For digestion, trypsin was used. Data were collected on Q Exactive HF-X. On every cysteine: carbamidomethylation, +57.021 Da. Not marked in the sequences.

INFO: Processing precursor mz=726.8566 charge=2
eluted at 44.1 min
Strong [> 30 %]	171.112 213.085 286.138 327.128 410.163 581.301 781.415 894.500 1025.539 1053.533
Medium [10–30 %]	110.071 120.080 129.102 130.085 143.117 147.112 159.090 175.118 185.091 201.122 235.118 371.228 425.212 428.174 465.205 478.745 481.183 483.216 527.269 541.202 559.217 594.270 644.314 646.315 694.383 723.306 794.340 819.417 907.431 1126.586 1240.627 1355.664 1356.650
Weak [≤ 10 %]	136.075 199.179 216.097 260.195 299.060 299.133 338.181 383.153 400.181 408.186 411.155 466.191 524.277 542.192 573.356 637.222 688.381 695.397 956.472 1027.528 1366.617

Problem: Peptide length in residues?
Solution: Peptide length = 13 residues.

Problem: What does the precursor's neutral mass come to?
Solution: The neutral mass is 1451.699 Da, from (m/z − 1.00728) × 2.

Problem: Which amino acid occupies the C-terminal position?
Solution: The residue is arginine (R).

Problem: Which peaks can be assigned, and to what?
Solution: 175.118 y1+ +R; 338.181 y2+ +Y; 425.212 y3+ +S; 524.277 y4+ +V; 581.301 y5+ +G; 694.383 y6+ +L; 781.415 y7+ +S; 894.500 y8+ +L; 1025.539 y9+ +M; 1126.586 y10+ +T; 1240.627 y11+ +N; 1355.664 y12+ +D; 213.085 b2+ +PD; 327.128 b3+ +N; 428.174 b4+ +T; 559.217 b5+ +M; 408.186 y3-NH3+; 410.163 b4-H2O+; 541.202 b5-H2O+; 542.192 b5-NH3+; 185.091 a2+; 299.133 a3+; 400.181 a4+; 143.117 internal LG-CO; 171.112 internal LG; 201.122 internal LS; 216.097 internal NT; 371.228 internal LSLG; 136.075 immonium Y

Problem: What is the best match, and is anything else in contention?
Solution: PDNTMLSLGVSYR (prob. 0.90)

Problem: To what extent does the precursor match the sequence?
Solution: Taking 726.8612 as the calculated m/z, the error equals -6.3 ppm.